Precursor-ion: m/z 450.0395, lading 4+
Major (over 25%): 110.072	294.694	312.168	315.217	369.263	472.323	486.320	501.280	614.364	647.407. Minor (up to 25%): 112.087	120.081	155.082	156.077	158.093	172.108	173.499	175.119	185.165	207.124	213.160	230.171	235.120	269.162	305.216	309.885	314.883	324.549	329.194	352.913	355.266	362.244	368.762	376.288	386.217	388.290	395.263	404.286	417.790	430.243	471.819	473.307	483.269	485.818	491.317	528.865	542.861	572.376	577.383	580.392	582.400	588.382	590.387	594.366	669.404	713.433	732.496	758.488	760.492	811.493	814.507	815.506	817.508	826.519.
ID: (+304.21)-K(+304.21)PHIVIATPGR
Probability correct: 99%
Modified residues: a TMTpro tag on the N-terminus and a TMTpro tag on K1 | Elemental formula: C70[13C]14H143N19[15N]4O19 | Explained intensity: 56% | Backbone bonds with an ion: 9 of 10 | Species: Mus musculus | Precursor neutral mass: 1796.129 Da
Interpreted peaks: 110.07 = imm H, 112.09 = imm R-NH3, 155.08 = internal PG, 158.09 = y1-NH3, 175.12 = y1, 185.17 = internal IV-CO, 207.12 = internal PH-CO, 213.16 = internal IV, 235.12 = internal PH, 305.22 = cleaved tag, 312.17 = y3-NH3, 324.55 = b3³⁺, 329.19 = y3, 362.24 = b4³⁺, 369.26 = b1²⁺, 395.26 = b5³⁺, 417.79 = b2²⁺, 430.24 = y4, 483.27 = y5-H2O, 486.32 = b3²⁺, 501.28 = y5, 542.86 = b4²⁺, 614.36 = y6, 713.43 = y7, 826.52 = y8

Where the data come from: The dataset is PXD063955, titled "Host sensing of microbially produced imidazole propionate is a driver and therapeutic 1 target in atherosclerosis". Source species: Mus musculus. Cleaved with trypsin. Measured on Orbitrap Fusion (HCD).